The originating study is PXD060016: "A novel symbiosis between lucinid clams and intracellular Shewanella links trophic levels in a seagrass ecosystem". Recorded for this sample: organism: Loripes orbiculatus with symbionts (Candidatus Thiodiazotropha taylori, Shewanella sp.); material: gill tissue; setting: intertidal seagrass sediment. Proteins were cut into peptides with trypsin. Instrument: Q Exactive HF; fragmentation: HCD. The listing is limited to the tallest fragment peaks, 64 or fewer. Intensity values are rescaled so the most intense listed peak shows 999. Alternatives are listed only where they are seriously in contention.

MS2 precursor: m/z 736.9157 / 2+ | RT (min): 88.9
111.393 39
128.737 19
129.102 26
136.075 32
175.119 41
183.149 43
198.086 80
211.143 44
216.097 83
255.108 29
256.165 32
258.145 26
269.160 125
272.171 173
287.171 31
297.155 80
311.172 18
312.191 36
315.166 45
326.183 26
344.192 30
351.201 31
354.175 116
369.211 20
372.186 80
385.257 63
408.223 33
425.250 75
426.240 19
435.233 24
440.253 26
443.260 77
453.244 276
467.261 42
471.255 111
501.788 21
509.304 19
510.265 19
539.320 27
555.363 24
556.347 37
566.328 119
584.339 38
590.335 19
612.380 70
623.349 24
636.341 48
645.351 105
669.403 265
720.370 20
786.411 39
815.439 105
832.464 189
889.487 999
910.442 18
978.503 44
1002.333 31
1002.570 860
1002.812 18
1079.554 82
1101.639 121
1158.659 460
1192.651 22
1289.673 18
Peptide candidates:
- GGTVGVIGYGGGIIPR (prob. 0.50)
- GGTVGVLGYGGGIIPR (prob. 0.50)
The I/L forms fit the peaks equally well.
Measured neutral mass: 1471.817 Da
Ions assigned (first sequence):
| m/z | ion |
|---|---|
| 136.075 | imm. Y |
| 175.119 | y1 |
| 183.149 | int(IP-CO) |
| 198.086 | b3-H2O |
| 211.143 | int(IP) |
| 216.097 | b3 |
| 256.165 | int(VGV) |
| 258.145 | int(GTV) |
| 272.171 | y2 |
| 287.171 | a4 |
| 297.155 | b4-H2O |
| 315.166 | b4 |
| 344.192 | a5 |
| 354.175 | b5-H2O |
| 372.186 | b5 |
| 385.257 | y3 |
| 408.223 | y8-NH3(2+) |
| 443.260 | a6 |
| 453.244 | b6-H2O |
| 471.255 | b6 |
| 501.788 | y10(2+) |
| 555.363 | y5 |
| 556.347 | a7 |
| 566.328 | b7-H2O |
| 584.339 | b7 |
| 612.380 | y6 |
| 623.349 | b8-H2O |
| 669.403 | y7 |
| 786.411 | b9-H2O |
| 815.439 | y8-NH3 |
| 832.464 | y8 |
| 889.487 | y9 |
| 1002.570 | y10 |
| 1101.639 | y11 |
| 1158.659 | y12 |